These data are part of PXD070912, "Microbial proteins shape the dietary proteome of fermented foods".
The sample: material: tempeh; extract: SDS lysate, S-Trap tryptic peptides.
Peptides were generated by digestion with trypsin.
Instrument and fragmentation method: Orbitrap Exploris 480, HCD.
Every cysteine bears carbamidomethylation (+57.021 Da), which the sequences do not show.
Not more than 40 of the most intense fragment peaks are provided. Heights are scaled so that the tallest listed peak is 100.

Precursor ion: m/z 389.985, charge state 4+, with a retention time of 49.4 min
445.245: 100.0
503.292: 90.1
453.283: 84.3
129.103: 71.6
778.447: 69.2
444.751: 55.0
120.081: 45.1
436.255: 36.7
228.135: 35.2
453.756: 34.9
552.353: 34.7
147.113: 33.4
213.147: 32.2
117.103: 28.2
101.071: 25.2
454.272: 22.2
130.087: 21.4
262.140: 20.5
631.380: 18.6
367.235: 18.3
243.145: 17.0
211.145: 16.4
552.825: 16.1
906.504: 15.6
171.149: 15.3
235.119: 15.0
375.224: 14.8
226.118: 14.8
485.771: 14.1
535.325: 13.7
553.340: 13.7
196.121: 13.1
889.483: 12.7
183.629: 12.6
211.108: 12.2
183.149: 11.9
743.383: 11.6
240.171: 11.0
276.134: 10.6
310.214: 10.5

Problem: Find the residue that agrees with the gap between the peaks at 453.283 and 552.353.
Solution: The residue mass of valine (V) is 99.068, which matches the gap of 99.070.

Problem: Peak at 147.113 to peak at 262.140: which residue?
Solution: Measured gap 115.027 versus residue mass 115.027: a match to aspartate (D).

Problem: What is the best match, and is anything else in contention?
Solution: {"NKPLVVQFQKLDK": "99%"}

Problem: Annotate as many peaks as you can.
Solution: imm. Q (101.07); imm. F (120.08); y1-H2O (129.10); y1-NH3 (130.09); y1 (147.11); PL-CO internal (183.15); PL internal (211.15); b2-NH3 (226.12); VQ internal (228.14); b2 (243.15); y2 (262.14); QF internal (276.13); PLV internal (310.21); y3 (375.22); b4-NH3 (436.26); y7-H2O²⁺ (444.75); y7-NH3²⁺ (445.25); b4 (453.28); y7²⁺ (453.76); y8²⁺ (503.29); b5-NH3 (535.33); b5 (552.35); y9²⁺ (552.83); y5 (631.38); y6 (778.45); y7-NH3 (889.48); y7 (906.50)

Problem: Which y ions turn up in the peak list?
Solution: y1, y2, y3, y5, y6, y7, y8 and y9.

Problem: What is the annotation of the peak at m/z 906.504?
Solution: The ion y7 accounts for m/z 906.504: the last 7 residues (QFQKLDK), charge 1+.

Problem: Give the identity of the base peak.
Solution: The identity of the m/z 445.245 peak is y7-NH3²⁺: the last 7 residues (QFQKLDK), charge 2+ after loss of ammonia.